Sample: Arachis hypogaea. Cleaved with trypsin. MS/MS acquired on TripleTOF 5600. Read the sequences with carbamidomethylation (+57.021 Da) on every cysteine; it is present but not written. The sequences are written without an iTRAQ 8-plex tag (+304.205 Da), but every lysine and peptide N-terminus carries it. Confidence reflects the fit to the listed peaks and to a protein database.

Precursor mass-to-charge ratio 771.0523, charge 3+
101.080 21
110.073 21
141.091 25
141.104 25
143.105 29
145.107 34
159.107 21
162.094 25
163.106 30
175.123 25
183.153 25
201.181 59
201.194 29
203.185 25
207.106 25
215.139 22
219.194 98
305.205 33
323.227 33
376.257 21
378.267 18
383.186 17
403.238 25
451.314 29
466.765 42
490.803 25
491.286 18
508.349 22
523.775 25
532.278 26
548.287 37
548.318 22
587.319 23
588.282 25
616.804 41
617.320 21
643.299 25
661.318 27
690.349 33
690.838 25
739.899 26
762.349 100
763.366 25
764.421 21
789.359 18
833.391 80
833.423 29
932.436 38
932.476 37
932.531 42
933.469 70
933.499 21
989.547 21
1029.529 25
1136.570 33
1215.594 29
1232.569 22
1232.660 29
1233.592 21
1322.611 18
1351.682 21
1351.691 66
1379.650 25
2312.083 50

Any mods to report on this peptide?
Modifications to report: none.

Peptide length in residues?
18 residues in total.

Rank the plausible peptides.
LRQDDGGEGFVATEEVER
ID confidence: 99%

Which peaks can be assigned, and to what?
y6+ 762.35
y7+ 833.39
b5++ 466.77
b9++ 616.80
y8+ 932.48
b10++ 690.35
y10+ 1136.57
b9-NH3+ 1215.59
y5+ 661.32
y4+ 532.28
y5-H2O+ 643.30
b7-NH3+ 1029.53
y13+ 1379.65
b7++ 523.78
b6+ 989.55
y12+ 1322.61

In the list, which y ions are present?
y4, y5, y6, y7, y8, y10, y12 and y13.

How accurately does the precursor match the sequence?
Against the calculated m/z of 771.0538, the error is -1.9 ppm.